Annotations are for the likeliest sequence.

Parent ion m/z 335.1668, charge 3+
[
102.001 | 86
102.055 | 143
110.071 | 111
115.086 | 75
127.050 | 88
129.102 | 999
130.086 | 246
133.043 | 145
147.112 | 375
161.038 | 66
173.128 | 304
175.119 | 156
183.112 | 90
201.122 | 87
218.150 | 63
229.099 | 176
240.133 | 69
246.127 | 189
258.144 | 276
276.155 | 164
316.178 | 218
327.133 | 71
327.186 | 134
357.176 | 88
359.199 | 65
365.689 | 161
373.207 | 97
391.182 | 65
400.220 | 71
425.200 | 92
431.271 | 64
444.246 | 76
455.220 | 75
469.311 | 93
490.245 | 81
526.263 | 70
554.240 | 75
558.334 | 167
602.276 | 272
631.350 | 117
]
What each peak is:
* 102.055 = Imm-E
* 129.102 = y1-H2O+
* 130.086 = y1-NH3+
* 133.043 = a1+
* 147.112 = y1+
* 246.127 = a2+
* 258.144 = y2-H2O+
* 276.155 = y2+
* 357.176 = y6-NH3++
* 365.689 = y6++
* 391.182 = y3+
* 455.220 = int. KPND
* 602.276 = y5+
Sequence: C[Carbamidomethyl]IKPNDEK
Match probability: 99%
Modifications: carbamidomethylation on C1
Elemental formula: C41H70N12O15S
Intensity explained: 53%
Backbone bonds with an ion: 5 of 7

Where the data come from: The biological source of the sample is Homo sapiens. Experimental condition: material: primary fallopian tube epithelial cells. Proteins were proteolysed with trypsin. Tandem mass spectra were obtained by HCD.